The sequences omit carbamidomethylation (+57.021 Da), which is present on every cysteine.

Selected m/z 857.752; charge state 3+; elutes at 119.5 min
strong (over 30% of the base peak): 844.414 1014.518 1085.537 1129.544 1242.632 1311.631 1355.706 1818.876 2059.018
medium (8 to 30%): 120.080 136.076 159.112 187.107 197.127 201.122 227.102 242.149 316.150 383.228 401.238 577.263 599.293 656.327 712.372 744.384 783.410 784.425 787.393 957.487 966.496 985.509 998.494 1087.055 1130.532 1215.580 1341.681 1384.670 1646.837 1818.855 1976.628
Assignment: LQLNDASLEFEPESSQALGFGYR
Assignment confidence: 0.90
Mods: none | Formula: C114H171N29O39 | Theoretical neutral mass: 2570.2289 Da | Share of listed intensity explained: 32% | Protein match: Elongation factor 4 (lepA, P65271) | Position in protein: 326-348 | Protein's organism: Staphylococcus aureus
What each peak is: 120.08 (immonium F); 136.08 (immonium Y); 242.15 (b2); 599.29 (y5); 656.33 (y12++); 712.37 (y6); 783.41 (y7); 966.50 (b9-H2O); 998.49 (y9); 1085.54 (y10); 1311.63 (y12)

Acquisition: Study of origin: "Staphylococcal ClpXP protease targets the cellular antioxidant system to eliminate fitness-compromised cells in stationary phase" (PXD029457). The sample was obtained from Staphylococcus aureus. The study asks how Staphylococcus aureus maintains population fitness in stationary phase after growth with excess glucose, proposing that acetate-induced protein damage triggers ClpXP-dependent cell death by degrading antioxidant capacity. Proteomes of a clpP mutant and wild type were compared in stationary phase, with three biological replicates per group. The proteins had been digested by trypsin. The data come from Orbitrap Fusion Lumos.